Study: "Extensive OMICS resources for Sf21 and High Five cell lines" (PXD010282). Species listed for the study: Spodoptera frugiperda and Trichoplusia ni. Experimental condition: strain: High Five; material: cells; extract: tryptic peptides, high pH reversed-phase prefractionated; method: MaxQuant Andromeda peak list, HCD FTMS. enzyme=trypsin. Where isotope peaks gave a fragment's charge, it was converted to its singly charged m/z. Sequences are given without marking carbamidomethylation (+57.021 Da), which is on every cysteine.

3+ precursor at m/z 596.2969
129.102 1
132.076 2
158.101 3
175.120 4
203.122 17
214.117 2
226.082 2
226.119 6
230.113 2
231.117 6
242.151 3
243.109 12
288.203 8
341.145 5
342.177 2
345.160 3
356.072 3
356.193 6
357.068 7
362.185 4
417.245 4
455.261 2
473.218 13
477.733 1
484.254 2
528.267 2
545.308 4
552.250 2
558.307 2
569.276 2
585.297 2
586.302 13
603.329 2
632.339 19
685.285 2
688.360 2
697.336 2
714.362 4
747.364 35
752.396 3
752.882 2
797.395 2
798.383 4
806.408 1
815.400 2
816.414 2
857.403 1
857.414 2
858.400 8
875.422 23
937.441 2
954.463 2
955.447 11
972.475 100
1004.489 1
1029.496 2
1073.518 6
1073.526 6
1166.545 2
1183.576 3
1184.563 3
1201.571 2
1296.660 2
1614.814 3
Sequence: MVNQLQTPQDSQELR, probability 0.99
Mods: none
Elemental formula: C73H123N23O27S
Theoretical neutral mass: 1785.8679 Da
Intensity explained: 84%
Cleavages seen: 13 of 14
Source protein: Syntaxin-7 (LOC113505867, A0A7E5WVJ2)
Residues: 42-56
Organism: Trichoplusia ni
Neutral mass: 1785.869 Da
Stretches of unproven order: M1-V2
What each peak is:
y1 175.120
y2 288.203
y3 417.245
y4 545.308
y5 632.339
y6 747.364
y7 875.422
y8 972.475
y9 1073.526
b2 231.117
b3 345.160
b4 473.218
b5 586.302
b6 714.362
y7-18 857.414
y7-17 858.400
y8-18 954.463
y8-17 955.447
y8-18(2+) 477.733
y10-18 1183.576
y10-17 1184.563
y11-18 1296.660
b5-17 569.276
b6-17 697.336
b7-18 797.395
b7-17 798.383
a2 203.122
a5 558.307
VN internal 214.117
PQ internal 226.119
QT internal 230.113
QL internal 242.151
NQ internal 243.109
PQD internal 341.145
VNQ internal 342.177
NQL internal 356.193
VNQL internal 455.261
NQLQ internal 484.254